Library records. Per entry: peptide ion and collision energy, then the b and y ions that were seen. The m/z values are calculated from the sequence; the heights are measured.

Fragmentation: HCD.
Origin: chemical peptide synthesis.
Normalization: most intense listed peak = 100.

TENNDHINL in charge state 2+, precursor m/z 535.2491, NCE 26
132.102 7 y1
231.098 63 b2
246.145 13 y2
345.140 3 b3
359.229 2 y3
412.680 3 b7^2
420.204 3 y7^2
459.183 1 b4
469.702 21 b8^2
484.725 5 y8^2
496.288 5 y4
574.210 1 b5
611.315 5 y5
711.269 8 b6
725.358 13 y6
824.353 15 b7
839.401 100 y7
938.396 9 b8
968.443 9 y8

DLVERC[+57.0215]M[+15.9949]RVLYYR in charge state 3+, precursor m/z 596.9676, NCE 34
175.119 100 y1
229.118 81 b2
328.187 12 b3
338.182 12 y2
435.253 19 y6^2
501.246 25 y3
538.752 12 b8^2
588.287 6 b9^2
588.786 6 y8^2
613.330 19 b5
614.330 38 y4
713.398 25 y5
726.360 12 b11^2

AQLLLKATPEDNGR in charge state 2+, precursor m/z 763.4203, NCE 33
175.119 6 y1
200.103 82 b2
232.140 2 y2
313.187 100 b3
346.183 41 y3
426.271 31 b4
461.210 8 y4
494.246 9 y9^2
539.355 5 b5
550.788 5 y10^2
590.253 2 y5
607.330 4 y11^2
663.872 7 y12^2
667.450 2 b6
687.306 40 y6
727.902 3 y13^2
738.487 9 b7
788.353 35 y7
839.535 5 b8
859.390 76 y8
987.485 65 y9
1100.569 45 y10
1180.657 1 b11
1213.654 18 y11
1326.738 9 y12

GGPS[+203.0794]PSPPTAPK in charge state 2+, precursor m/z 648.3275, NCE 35
147.113 4 y1
212.103 7 b3
244.166 16 y2
305.682 3 y6^2
315.203 3 y3
349.198 1 y7^2
397.724 18 y8^2
416.250 3 y4
513.303 6 y5
610.356 100 y6
697.388 11 y7
794.441 71 y8

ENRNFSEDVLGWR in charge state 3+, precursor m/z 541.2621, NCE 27
175.119 9 y1
266.156 10 y4^2
315.690 4 y5^2
331.156 5 b5^2
361.198 5 y2
418.220 100 y3
496.707 26 b8^2
514.237 6 b4
531.304 95 y4
546.241 10 b9^2
630.372 21 y5
661.305 8 b5
689.847 8 y11^2
745.399 26 y6
746.868 8 y12^2
748.337 9 b6
874.442 13 y7
877.380 8 b7
961.474 7 y8
992.407 37 b8
1091.475 15 b9

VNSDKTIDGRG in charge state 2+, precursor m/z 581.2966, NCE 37
214.119 29 b2
232.140 4 y2
289.162 94 y3
301.151 8 b3
373.711 12 y7^2
404.189 20 y4
416.178 4 b4
465.730 8 b9^2
474.741 18 y9^2
517.273 41 y5
531.762 33 y10^2
618.321 100 y6
746.416 46 y7
861.442 29 y8
930.453 7 b9
948.474 57 y9
1062.517 12 y10